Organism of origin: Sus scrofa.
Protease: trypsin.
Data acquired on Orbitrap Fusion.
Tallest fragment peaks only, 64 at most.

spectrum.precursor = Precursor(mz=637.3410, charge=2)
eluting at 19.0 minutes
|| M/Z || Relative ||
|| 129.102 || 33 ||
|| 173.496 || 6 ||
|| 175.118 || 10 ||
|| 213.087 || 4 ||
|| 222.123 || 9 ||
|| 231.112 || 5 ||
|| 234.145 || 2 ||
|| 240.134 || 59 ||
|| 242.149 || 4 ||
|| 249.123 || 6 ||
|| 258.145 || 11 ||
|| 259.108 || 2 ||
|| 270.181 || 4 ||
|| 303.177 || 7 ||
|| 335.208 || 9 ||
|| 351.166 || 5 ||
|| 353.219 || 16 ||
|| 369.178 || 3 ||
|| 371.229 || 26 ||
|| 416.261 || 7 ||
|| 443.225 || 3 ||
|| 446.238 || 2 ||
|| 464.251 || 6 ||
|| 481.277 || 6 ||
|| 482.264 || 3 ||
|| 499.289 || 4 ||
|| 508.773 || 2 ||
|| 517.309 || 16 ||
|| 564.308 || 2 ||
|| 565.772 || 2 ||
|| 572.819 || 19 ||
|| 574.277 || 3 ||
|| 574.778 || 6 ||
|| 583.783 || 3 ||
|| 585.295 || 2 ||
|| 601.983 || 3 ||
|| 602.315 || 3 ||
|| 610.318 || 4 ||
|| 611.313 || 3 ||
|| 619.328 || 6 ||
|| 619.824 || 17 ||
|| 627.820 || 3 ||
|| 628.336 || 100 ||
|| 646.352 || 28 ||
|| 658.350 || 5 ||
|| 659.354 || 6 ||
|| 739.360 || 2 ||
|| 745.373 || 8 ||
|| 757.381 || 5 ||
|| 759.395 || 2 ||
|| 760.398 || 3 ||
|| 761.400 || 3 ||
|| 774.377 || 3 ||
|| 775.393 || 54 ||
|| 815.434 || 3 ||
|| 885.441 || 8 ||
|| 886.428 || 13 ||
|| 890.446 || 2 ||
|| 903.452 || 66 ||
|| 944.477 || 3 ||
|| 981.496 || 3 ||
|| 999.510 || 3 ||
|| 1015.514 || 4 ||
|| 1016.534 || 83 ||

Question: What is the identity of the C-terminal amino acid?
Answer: Residue: arginine (R).

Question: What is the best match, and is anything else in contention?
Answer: EKLQEETLQR, 0.99

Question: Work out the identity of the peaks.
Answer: b(5) 628.336 | y(8) 1016.534 | y(7) 903.452 | b(2)-H2O 240.134 | y(6) 775.393 | y(5) 646.352 | b(3) 371.229 | y(9)^2 572.819 | y(4) 517.309 | b(3)-H2O 353.219 | y(7)-NH3 886.428 | b(2) 258.145 | y(1) 175.118 | y(7)-H2O 885.441 | y(3) 416.261 | y(2) 303.177 | b(4)-H2O 481.277 | b(4) 499.289 | internal LQ 242.149 | b(5)-H2O 610.318 | y(7)-H2O^2 443.225 | b(4)-NH3 482.264 | y(8)-NH3 999.510 | y(9)-NH3^2 564.308 | b(6)-H2O 739.360 | y(8)^2 508.773

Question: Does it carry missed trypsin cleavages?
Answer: Cleavage did not occur after K2; the total is 1.

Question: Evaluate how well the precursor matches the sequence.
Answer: The error is +0.1 ppm relative to the theoretical m/z of 637.3410.